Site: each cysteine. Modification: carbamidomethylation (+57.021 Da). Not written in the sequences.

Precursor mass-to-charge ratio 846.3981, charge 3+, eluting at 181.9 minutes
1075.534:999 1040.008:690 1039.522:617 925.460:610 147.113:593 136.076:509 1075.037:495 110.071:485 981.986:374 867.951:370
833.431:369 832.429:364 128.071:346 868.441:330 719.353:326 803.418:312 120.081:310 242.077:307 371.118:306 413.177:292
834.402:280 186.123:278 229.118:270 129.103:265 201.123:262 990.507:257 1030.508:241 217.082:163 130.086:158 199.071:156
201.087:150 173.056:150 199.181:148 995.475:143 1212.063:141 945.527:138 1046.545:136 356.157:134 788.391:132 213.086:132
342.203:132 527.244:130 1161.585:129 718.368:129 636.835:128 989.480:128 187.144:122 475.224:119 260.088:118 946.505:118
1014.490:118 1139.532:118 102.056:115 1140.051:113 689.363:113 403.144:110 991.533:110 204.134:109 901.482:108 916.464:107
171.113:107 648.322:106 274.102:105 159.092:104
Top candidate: N(+0.98)GSEADIDEGLYSRQLYVLGHEA
Chance of being right: 99%
Calculated mass: 2536.1718 Da
Precursor mass error: +0.3 ppm
Share of listed intensity explained: 48%
Cleavages seen: 14 of 22
Protein: Ubiquitin-like modifier-activating enzyme 1 (UBA1, P22314)
Position in protein: 44-66
Neutral mass: 2536.172 Da
What each peak is: imm. E 102.056; imm. H 110.071; imm. Y 136.076; b2 173.056; y2-H2O 201.087; b3-H2O 242.077; b3 260.088; internal GSE 274.102; y3 356.157; b4-H2O 371.118; internal SEAD 403.144; y4 413.177; y11 2+ 636.835; y12 2+ 718.368; y7 788.391; y14 2+ 803.418; y15 2+ 867.951; y8 901.482; y16-H2O 2+ 916.464; y16 2+ 925.460; y17 2+ 981.986; y18-H2O 2+ 1030.508; y18 2+ 1039.522; y19 2+ 1075.037; y19 2+ 13C 1075.534; y20 2+ 1139.532

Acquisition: The analysed material came from Homo sapiens. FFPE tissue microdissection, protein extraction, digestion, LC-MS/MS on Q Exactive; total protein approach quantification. The sample: material: colorectal tissue, microdissected cells (FFPE); clinical group: cancer. For these spectra the fragmentation method was HCD.